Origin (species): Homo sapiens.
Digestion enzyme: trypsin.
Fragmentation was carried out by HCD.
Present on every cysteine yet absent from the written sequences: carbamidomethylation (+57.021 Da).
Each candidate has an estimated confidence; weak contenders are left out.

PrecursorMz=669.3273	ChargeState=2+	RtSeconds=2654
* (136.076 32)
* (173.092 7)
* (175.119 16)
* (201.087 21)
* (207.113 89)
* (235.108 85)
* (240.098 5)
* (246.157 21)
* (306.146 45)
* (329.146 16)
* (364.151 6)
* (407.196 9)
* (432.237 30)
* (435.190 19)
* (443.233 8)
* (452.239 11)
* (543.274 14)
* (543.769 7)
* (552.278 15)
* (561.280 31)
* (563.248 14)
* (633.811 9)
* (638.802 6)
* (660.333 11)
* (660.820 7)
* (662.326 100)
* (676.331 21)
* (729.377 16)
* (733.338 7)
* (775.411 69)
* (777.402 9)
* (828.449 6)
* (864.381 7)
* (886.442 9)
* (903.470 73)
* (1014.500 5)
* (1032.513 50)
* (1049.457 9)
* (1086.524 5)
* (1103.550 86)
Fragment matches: 136.076: imm(Y), 173.092: int(AQ[Deamidated]-CO), 175.119: y1, 201.087: int(AQ[Deamidated]), 207.113: a2, 235.108: b2, 246.157: y2, 306.146: b3, 329.146: int(AQ[Deamidated]Q), 364.151: int(YAQ[Deamidated]), 407.196: a4, 432.237: y3, 435.190: b4, 443.233: y7-H2O 2+, 452.239: y7 2+, 543.274: y4-H2O, 543.769: y9-NH3 2+, 552.278: y9 2+, 561.280: y4, 563.248: b5, 633.811: y10 2+, 660.820: p-NH3 2+, 662.326: y5, 676.331: b6, 775.411: y6, 886.442: y7-NH3, 903.470: y7, 1014.500: y8-H2O, 1032.513: y8, 1086.524: y9-NH3, 1103.550: y9
Match: AYAQ[Deamidated]QLTEWAR (0.99)
Modified residues: deamidation on Q4; Matched intensity: 92%; Protein match: Protein kinase C and casein kinase substrate in neurons protein 2 (PACSIN2, Q9UNF0); Position in protein: 54-64; Taxon: Homo sapiens